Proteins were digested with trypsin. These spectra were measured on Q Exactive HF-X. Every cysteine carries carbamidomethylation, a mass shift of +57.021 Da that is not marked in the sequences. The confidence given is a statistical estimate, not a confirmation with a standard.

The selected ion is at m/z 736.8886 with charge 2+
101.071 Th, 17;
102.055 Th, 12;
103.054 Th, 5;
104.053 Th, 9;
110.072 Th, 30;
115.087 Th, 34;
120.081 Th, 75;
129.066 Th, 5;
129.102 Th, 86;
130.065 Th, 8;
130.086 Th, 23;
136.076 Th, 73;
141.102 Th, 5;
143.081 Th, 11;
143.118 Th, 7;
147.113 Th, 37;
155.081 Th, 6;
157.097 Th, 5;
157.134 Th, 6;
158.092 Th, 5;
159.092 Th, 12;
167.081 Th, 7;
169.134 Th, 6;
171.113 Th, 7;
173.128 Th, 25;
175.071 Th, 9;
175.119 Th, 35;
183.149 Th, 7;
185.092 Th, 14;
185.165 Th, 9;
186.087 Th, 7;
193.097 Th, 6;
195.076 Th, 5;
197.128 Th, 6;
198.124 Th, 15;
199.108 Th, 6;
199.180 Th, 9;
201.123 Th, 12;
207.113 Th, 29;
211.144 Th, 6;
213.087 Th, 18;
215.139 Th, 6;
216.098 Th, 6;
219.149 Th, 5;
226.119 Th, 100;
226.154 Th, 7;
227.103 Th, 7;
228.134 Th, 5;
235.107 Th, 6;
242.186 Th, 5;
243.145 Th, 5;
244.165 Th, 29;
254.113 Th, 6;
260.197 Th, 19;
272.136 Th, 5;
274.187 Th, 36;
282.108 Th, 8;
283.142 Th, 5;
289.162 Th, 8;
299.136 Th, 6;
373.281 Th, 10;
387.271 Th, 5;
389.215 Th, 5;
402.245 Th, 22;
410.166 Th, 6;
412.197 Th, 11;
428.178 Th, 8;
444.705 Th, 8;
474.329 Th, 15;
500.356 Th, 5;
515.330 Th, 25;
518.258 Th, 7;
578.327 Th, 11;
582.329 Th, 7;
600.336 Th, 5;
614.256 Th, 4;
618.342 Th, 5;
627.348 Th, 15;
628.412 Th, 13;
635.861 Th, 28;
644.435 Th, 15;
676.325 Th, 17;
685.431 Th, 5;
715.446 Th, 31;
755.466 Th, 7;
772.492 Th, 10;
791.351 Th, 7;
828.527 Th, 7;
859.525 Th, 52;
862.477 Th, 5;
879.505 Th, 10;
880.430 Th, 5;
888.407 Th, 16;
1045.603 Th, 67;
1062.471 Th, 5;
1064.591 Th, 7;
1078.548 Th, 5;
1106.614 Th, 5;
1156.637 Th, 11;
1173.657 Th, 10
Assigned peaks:
- 147.113: y1
- 260.197: y2
- 373.281: y3
- 474.329: y4
- 644.435: y6
- 772.492: y7
- 859.525: y8
- 1045.603: y9
- 1173.657: y10
- 635.861: y11²⁺
- 428.178: b4
- 614.256: b5
- 129.102: y1-H2O
- 130.086: y1-NH3
- 242.186: y2-H2O
- 755.466: y7-NH3
- 1156.637: y10-NH3
- 578.327: y10-H2O²⁺
- 627.348: y11-NH3²⁺
- 282.108: b3-H2O
- 410.166: b4-H2O
- 175.071: a2
- 412.197: PQW internal
- 101.071: imm Q
- 159.092: imm W
Potential peptides:
  DSPQWSQGLTLLK - 99%
Mods: none | Molecular formula: C66H105N17O21 | Theoretical neutral mass: 1471.7671 Da | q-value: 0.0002 | Residues the ladder does not order: D1-S2, G8-L9